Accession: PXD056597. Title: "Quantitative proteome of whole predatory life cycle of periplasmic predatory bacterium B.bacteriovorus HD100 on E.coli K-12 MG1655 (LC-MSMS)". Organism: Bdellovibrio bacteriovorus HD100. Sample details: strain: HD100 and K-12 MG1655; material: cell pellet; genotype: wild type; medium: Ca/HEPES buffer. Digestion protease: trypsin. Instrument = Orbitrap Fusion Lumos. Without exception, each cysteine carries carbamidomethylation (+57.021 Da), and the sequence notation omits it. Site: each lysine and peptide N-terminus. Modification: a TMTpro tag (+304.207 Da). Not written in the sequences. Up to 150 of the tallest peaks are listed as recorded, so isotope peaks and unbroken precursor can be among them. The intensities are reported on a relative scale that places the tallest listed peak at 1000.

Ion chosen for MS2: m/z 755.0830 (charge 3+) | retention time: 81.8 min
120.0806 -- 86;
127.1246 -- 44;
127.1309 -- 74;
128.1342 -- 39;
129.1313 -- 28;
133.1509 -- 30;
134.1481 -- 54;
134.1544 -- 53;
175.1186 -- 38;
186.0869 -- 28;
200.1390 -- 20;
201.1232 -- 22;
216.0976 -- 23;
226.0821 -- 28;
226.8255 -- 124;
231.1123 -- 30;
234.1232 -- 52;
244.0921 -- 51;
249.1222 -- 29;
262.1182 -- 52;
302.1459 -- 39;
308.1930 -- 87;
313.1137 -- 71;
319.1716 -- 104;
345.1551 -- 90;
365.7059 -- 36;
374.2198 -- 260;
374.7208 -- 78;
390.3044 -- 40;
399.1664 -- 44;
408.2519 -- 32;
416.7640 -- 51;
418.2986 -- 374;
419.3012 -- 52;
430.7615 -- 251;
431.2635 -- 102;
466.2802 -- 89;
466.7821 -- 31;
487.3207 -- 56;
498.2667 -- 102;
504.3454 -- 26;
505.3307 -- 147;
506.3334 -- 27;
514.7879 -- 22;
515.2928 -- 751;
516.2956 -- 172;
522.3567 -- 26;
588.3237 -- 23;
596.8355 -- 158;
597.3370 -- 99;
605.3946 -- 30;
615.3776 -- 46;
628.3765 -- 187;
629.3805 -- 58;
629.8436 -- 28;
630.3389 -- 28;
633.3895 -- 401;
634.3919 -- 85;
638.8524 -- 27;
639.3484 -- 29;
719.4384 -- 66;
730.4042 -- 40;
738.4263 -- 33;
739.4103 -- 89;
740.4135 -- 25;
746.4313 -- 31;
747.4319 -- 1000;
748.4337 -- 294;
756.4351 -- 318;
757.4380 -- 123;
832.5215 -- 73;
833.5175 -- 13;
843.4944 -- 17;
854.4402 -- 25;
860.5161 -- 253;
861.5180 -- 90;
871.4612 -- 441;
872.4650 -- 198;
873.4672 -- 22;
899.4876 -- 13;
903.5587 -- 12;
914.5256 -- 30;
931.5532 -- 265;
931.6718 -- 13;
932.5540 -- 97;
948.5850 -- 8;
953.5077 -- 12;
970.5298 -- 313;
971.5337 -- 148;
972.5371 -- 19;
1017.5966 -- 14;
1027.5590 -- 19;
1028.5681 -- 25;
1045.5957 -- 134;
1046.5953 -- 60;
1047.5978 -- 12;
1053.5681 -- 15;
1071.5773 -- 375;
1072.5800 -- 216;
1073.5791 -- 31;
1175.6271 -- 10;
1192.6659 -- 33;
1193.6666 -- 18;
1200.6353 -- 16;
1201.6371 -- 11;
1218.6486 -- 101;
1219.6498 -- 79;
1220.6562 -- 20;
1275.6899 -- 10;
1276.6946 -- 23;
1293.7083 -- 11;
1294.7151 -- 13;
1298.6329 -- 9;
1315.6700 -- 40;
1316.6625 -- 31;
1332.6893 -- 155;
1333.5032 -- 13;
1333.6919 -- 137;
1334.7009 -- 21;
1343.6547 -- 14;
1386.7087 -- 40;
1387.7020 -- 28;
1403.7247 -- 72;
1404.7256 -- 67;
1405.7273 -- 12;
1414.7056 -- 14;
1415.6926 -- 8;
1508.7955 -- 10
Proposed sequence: ISQNLANFTVDQLPVGSR (confident)
Mods: only the fixed ones
Monoisotopic mass: 2262.2293 Da
Mass error: -0.9 ppm
Intensity explained: 78%
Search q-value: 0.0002
From protein: Uncharacterized protein (Bd0401, Q6MQQ9)
Taxon: Bdellovibrio bacteriovorus
Neutral mass: 2262.227 Da
Stretches of unproven order: D11-Q12, P14-V15, G16-S17
Peak annotations: 120.0806 = immonium F | 127.1246 = reporter | 127.1309 = reporter | 128.1342 = reporter | 129.1313 = reporter | 133.1509 = reporter | 134.1481 = reporter | 134.1544 = reporter | 175.1186 = y(1) | 186.0869 = int AN | 201.1232 = int TV | 216.0976 = int SQ | 231.1123 = int FT-H2O | 234.1232 = int NF-CO | 244.0921 = int DQ | 249.1222 = int FT | 262.1182 = int NF | 302.1459 = y(3)-NH3 | 319.1716 = y(3) | 390.3044 = a(1) | 418.2986 = b(1) | 419.3012 = b(1) iso1 | 487.3207 = b(2)-H2O | 498.2667 = y(5)-NH3 | 505.3307 = b(2) | 506.3334 = b(2) iso1 | 515.2928 = y(5) | 516.2956 = y(5) iso1 | 605.3946 = a(3) | 615.3776 = b(3)-H2O | 628.3765 = y(6) | 629.3805 = y(6) iso1 | 633.3895 = b(3) | 634.3919 = b(3) iso1 | 719.4384 = a(4) | 730.4042 = b(4)-NH3 | 738.4263 = y(7)-H2O | 739.4103 = y(7)-NH3 | 740.4135 = y(7)-NH3 iso1 | 747.4319 = b(4) | 748.4337 = b(4) iso1 | 832.5215 = a(5) | 833.5175 = a(5) iso1 | 843.4944 = b(5)-NH3 | 854.4402 = y(8)-NH3 | 860.5161 = b(5) | 861.5180 = b(5) iso1 | 871.4612 = y(8) | 872.4650 = y(8) iso1 | 873.4672 = y(8) iso2 | 903.5587 = a(6) | 914.5256 = b(6)-NH3 | 931.5532 = b(6) | 932.5540 = b(6) iso1 | 953.5077 = y(9)-NH3 | 970.5298 = y(9) | 971.5337 = y(9) iso1 | 972.5371 = y(9) iso2 | 1017.5966 = a(7) | 1028.5681 = b(7)-NH3 | 1045.5957 = b(7) | 1046.5953 = b(7) iso1 | 1047.5978 = b(7) iso2 | 1053.5681 = y(10)-H2O | 1071.5773 = y(10) | 1072.5800 = y(10) iso1 | 1073.5791 = y(10) iso2 | 1175.6271 = b(8)-NH3 | 1192.6659 = b(8) | 1193.6666 = b(8) iso1 | 1200.6353 = y(11)-H2O | 1201.6371 = y(11)-H2O iso1 | 1218.6486 = y(11) | 1219.6498 = y(11) iso1 | 1220.6562 = y(11) iso2 | 1275.6899 = b(9)-H2O | 1276.6946 = b(9)-NH3 | 1293.7083 = b(9) | 1294.7151 = b(9) iso1 | 1315.6700 = y(12)-NH3 | 1316.6625 = y(12)-NH3 iso1 | 1332.6893 = y(12) | 1333.6919 = y(12) iso1 | 1334.7009 = y(12) iso2 | 1386.7087 = y(13)-NH3 | 1387.7020 = y(13)-NH3 iso1 | 1403.7247 = y(13) | 1404.7256 = y(13) iso1 | 1405.7273 = y(13) iso2